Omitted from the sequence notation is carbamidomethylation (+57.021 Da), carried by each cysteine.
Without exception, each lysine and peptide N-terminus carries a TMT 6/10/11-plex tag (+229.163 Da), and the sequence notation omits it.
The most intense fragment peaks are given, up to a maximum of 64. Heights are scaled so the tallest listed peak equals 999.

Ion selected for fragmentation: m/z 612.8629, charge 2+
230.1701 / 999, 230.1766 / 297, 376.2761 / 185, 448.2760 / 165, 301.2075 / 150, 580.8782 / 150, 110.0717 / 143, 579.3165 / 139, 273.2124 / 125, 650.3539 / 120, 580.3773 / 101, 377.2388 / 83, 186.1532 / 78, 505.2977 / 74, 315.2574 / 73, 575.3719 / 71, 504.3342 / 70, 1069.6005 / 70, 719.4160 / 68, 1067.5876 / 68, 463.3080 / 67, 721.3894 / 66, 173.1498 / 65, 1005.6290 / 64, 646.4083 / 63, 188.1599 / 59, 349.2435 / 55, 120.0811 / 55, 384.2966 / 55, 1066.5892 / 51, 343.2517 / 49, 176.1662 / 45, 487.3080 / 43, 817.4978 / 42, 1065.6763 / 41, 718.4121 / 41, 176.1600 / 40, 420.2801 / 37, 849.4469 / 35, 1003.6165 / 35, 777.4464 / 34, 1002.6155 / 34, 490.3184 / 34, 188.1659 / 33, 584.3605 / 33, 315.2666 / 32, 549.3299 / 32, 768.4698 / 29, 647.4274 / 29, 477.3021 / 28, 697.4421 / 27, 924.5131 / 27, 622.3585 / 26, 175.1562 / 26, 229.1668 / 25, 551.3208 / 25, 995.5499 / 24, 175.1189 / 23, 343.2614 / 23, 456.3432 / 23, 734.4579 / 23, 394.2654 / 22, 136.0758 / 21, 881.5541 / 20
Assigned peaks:
y1 +K 376.28
y2 +Q 504.33
y3 +A 575.37
y4 +A 646.41
y5 +M 777.45
y6 +F 924.51
b1 +A 301.21
b2 +F 448.28
b3 +M 579.32
b4 +A 650.35
b5 +A 721.39
b6 +Q 849.45
y2-NH3 487.31
a1 273.21
a2 420.28
a3 551.32
a4 622.36
imm F 120.08
cleaved tag 230.17
ID: AFMAAQK
Confidence: 99%
Elemental formula: C50[13C]8H95N11[15N]2O13S; Calculated mass: 1223.7102 Da; Precursor mass error: +0.8 ppm; Matched intensity: 50%; Backbone bonds with an ion: 6 of 6; From protein: Epithelial splicing regulatory protein 1 (ESRP1, Q6NXG1); Protein positions: 501-507; Precursor neutral mass: 1223.711 Da; Order not fixed by the main ion series: none

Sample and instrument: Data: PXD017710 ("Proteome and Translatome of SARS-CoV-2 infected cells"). Species of origin: Homo sapiens. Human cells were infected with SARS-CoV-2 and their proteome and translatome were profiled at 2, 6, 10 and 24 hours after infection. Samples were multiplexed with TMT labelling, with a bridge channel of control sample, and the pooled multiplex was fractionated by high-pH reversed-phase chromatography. Recorded for this sample: run type: fraction series; material: cells; fraction: 7. Proteins were proteolysed with trypsin. The peptide ions were fragmented by HCD; the mass spectrometer was Q Exactive HF.